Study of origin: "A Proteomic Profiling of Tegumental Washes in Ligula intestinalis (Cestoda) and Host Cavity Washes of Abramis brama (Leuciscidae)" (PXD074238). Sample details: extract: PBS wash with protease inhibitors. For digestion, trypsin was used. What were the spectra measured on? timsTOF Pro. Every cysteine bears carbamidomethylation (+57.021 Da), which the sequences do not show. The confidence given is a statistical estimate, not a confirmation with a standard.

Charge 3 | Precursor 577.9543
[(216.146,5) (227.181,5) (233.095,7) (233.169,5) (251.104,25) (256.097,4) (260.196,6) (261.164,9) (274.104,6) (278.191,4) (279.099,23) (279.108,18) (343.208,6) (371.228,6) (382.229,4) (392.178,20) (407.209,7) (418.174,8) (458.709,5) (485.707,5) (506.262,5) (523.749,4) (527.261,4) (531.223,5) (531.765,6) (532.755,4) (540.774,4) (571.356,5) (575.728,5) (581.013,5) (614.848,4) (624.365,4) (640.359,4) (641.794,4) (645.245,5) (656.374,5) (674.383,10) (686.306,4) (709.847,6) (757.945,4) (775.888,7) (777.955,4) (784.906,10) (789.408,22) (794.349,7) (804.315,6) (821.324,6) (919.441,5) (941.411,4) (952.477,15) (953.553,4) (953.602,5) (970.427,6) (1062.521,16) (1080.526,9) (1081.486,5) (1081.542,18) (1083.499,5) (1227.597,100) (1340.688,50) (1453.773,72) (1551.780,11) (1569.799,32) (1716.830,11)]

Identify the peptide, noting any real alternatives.
1. YDLLFQYDREELK (confidence 0.99)

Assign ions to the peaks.
260.196 = y2; 674.383 = y5; 789.408 = y6; 952.477 = y7; 1080.526 = y8; 540.774 = y8²⁺; 1227.597 = y9; 1340.688 = y10; 1453.773 = y11; 784.906 = y12²⁺; 279.099 = b2; 392.178 = b3; 371.228 = y3-H2O; 656.374 = y5-H2O; 1062.521 = y8-H2O; 531.765 = y8-H2O²⁺; 1551.780 = y12-NH3; 775.888 = y12-H2O²⁺; 251.104 = a2